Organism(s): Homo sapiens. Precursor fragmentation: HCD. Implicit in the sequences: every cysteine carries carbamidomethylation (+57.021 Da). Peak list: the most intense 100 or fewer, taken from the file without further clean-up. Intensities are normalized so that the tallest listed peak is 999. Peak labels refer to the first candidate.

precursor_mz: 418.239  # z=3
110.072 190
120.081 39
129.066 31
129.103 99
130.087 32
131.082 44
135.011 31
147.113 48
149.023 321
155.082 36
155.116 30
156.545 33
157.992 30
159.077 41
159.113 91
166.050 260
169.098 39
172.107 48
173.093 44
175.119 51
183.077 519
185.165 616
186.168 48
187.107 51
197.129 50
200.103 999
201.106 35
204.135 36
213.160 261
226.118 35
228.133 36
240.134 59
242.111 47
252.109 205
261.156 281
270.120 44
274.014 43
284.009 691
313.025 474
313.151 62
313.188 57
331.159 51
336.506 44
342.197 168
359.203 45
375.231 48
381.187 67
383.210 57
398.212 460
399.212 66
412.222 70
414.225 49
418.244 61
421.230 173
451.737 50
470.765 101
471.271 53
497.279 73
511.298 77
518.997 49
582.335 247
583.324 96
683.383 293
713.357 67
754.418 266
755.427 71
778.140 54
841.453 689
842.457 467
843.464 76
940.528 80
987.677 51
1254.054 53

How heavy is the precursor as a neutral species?
1251.695 Da, the result of (m/z minus 1.00728) times 3.

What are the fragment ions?
147.113 (y1 +K) | 261.156 (y2 +N) | 131.082 (y2^2) | 398.212 (y3 +H) | 511.298 (y4 +I) | 582.335 (y5 +A) | 683.383 (y6 +T) | 342.197 (y6^2) | 754.418 (y7 +A) | 841.453 (y8 +S) | 421.230 (y8^2) | 940.528 (y9 +V) | 470.765 (y9^2) | 200.103 (b2 +AQ) | 313.188 (b3 +I) | 129.103 (y1-H2O) | 130.087 (y1-NH3) | 381.187 (y3-NH3) | 412.222 (y8-H2O^2) | 183.077 (b2-NH3) | 172.107 (a2) | 155.082 (internal AT-H2O) | 159.077 (internal SA) | 159.113 (internal VS-CO) | 169.098 (internal VS-H2O) | 173.093 (internal AT) | 185.165 (internal IV-CO) | 187.107 (internal VS) | 213.160 (internal IV) | 252.109 (internal HN) | 331.159 (internal SATA) | 110.072 (imm H) | 186.168 (internal IV-CO iso1) | 201.106 (b2 iso1) | 399.212 (y3 iso1) | 471.271 (y9^2 iso1) | 755.427 (y7 iso1) | 842.457 (y8 iso1) | 843.464 (y8 iso2)

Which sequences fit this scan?
* AQIVSATAIHNK (almost certain, 99%)

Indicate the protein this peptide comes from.
Transcriptional enhancer factor TEF-1 (TEAD1, P28347), residues 128 to 139.